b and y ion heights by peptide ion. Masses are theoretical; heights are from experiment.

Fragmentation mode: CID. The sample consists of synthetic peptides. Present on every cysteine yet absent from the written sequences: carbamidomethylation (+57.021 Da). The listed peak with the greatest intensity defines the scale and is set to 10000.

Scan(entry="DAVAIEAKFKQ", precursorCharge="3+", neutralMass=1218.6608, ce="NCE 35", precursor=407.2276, productMz=[517.306, 467.771, 187.071, 286.140, 432.253, 311.190, 147.076, 357.177, 375.711, 552.824], RelativeIntensity=[10000, 7500, 1899, 1100, 900, 400, 200, 200, 200, 100], label=["y(9)++", "y(8)++", "b(2)", "b(3)", "y(7)++", "y(5)++", "y(1)", "b(4)", "y(6)++", "y(10)++"])

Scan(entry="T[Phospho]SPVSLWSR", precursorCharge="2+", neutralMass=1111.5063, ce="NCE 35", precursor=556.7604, productMz=[422.737, 448.230, 844.468, 262.151, 648.346, 665.291, 851.370, 747.415, 269.053, 465.174, 466.253, 175.119, 931.500, 561.314, 281.161, 324.677, 374.211, 366.106, 938.402], RelativeIntensity=[10000, 4399, 3899, 2800, 2500, 1200, 1200, 1000, 900, 900, 800, 600, 600, 500, 300, 300, 300, 200, 200], label=["y(7)++", "y(3)", "y(7)", "y(2)", "y(5)", "b(6)", "b(7)", "y(6)", "b(2)", "b(4)", "y(8)++", "y(1)", "y(8)", "y(4)", "y(4)++", "y(5)++", "y(6)++", "b(3)", "b(8)"])

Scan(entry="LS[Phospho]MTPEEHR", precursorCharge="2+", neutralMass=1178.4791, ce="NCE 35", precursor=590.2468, productMz=[667.316, 450.206, 768.363, 312.178, 412.130, 533.705, 570.263, 513.178, 441.220, 384.685, 899.404, 1005.375, 868.316, 739.273, 334.162, 175.119, 281.090, 503.191, 610.231], RelativeIntensity=[10000, 3501, 3101, 2500, 2300, 2000, 1600, 1400, 1100, 800, 700, 700, 600, 500, 400, 300, 300, 300, 200], label=["y(5)", "y(7)++", "y(6)", "y(2)", "b(3)", "y(8)++", "y(4)", "b(4)", "y(3)", "y(6)++", "y(7)", "b(8)", "b(7)", "b(6)", "y(5)++", "y(1)", "b(2)", "b(8)++", "b(5)"])

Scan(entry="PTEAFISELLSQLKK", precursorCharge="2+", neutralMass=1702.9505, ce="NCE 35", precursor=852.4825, productMz=[1045.625, 1158.709, 603.382, 753.432, 1305.778, 546.256, 716.466, 829.551, 958.593, 659.340, 399.187, 803.956, 988.499, 1376.815, 1101.583, 1429.757, 688.911, 328.150, 579.858, 875.415, 516.350, 746.372, 275.208, 388.292, 1316.673, 1505.857, 653.392, 1188.615, 1557.852, 415.279, 779.430], RelativeIntensity=[10000, 5420, 4097, 2891, 2771, 2651, 2651, 2651, 2169, 2048, 1687, 1566, 1566, 1326, 1085, 1085, 964, 844, 723, 723, 602, 602, 482, 482, 482, 482, 361, 361, 361, 241, 241], label=["y(9)", "y(10)", "y(5)", "y(13)++", "y(11)", "b(5)", "y(6)", "y(7)", "y(8)", "b(6)", "b(4)", "y(14)++", "b(9)", "y(12)", "b(10)", "b(13)", "y(12)++", "b(3)", "y(10)++", "b(8)", "y(4)", "b(7)", "y(2)", "y(3)", "b(12)", "y(13)", "y(11)++", "b(11)", "b(14)", "y(7)++", "b(14)++"])

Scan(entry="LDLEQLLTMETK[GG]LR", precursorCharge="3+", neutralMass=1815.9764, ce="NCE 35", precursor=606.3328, productMz=[794.940, 852.453, 738.398, 673.877, 496.763, 530.341, 631.389, 760.431, 553.305, 712.388, 229.118, 288.203, 825.472, 891.472, 992.519, 446.239, 471.245, 342.202, 926.519, 316.198, 380.719, 765.398, 1105.603, 599.304], RelativeIntensity=[10000, 3101, 2500, 2100, 1899, 1801, 1700, 1500, 1000, 900, 800, 800, 800, 800, 800, 700, 400, 300, 300, 200, 200, 200, 200, 100], label=["y(12)++", "y(13)++", "y(11)++", "y(10)++", "y(7)++", "y(3)", "y(4)", "y(5)", "y(8)++", "b(6)", "b(2)", "y(2)", "b(7)", "y(6)", "y(7)", "y(6)++", "b(4)", "b(3)", "b(8)", "y(4)++", "y(5)++", "b(12)++", "y(8)", "b(5)"])

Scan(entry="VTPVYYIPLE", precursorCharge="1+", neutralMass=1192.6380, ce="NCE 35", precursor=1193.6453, productMz=[836.455, 723.371, 1046.592, 993.529, 471.281, 358.197, 634.345, 797.408, 933.508, 560.308], RelativeIntensity=[10000, 1200, 800, 700, 300, 200, 200, 200, 200, 100], label=["b(7)", "b(6)", "b(9)", "y(8)", "y(4)", "y(3)", "y(5)", "y(6)", "b(8)", "b(5)"])

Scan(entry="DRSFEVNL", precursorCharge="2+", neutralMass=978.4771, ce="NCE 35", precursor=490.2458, productMz=[734.347, 848.390, 246.145, 424.698, 635.278, 345.213, 367.677, 474.256, 506.236, 432.732, 272.135, 708.356, 359.167, 864.457, 318.143], RelativeIntensity=[10000, 5698, 4900, 3999, 3799, 1801, 1200, 900, 800, 700, 500, 500, 200, 200, 100], label=["b(6)", "b(7)", "y(2)", "b(7)++", "b(5)", "y(3)", "b(6)++", "y(4)", "b(4)", "y(7)++", "b(2)", "y(6)", "b(3)", "y(7)", "b(5)++"])

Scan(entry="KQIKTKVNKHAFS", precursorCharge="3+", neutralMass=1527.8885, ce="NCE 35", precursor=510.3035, productMz=[700.904, 636.875, 638.896, 465.761, 461.214, 534.848, 712.430, 498.340, 703.352, 580.333, 802.421, 253.118, 364.245, 413.779, 603.378, 401.714, 352.180, 370.245, 589.309, 599.388, 516.285, 727.482, 940.594], RelativeIntensity=[10000, 9643, 9285, 6072, 3928, 3570, 2857, 2500, 2500, 1785, 1785, 1429, 1429, 1429, 1429, 1071, 714, 714, 714, 714, 357, 357, 357], label=["y(12)++", "y(11)++", "b(11)++", "y(8)++", "y(4)", "b(9)++", "b(12)++", "b(4)", "y(6)", "y(10)++", "y(7)", "y(2)", "b(6)++", "b(7)++", "b(10)++", "y(7)++", "y(6)++", "b(3)", "y(5)", "b(5)", "y(9)++", "b(6)", "b(8)"])

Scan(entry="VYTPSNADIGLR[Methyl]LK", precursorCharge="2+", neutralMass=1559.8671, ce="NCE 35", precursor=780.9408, productMz=[599.351, 649.875, 713.503, 1197.695, 600.419, 651.346, 828.530, 707.888, 899.567, 848.378, 364.187, 550.825, 731.407, 733.352, 430.314, 507.309, 1100.642, 1298.743, 263.139, 961.463, 1013.610, 260.197, 450.287, 543.398, 1131.568, 1301.685, 1414.769, 662.314], RelativeIntensity=[10000, 7900, 5200, 4199, 2300, 1300, 1300, 1100, 900, 800, 700, 700, 700, 700, 600, 600, 600, 600, 500, 500, 500, 200, 200, 200, 200, 200, 200, 100], label=["y(11)++", "y(12)++", "y(6)", "y(11)", "y(5)", "b(12)++", "y(7)", "b(13)++", "y(8)", "b(8)", "b(3)", "y(10)++", "y(13)++", "b(7)", "y(3)", "y(9)++", "y(10)", "y(12)", "b(2)", "b(9)", "y(9)", "y(2)", "y(8)++", "y(4)", "b(11)", "b(12)", "b(13)", "b(6)"])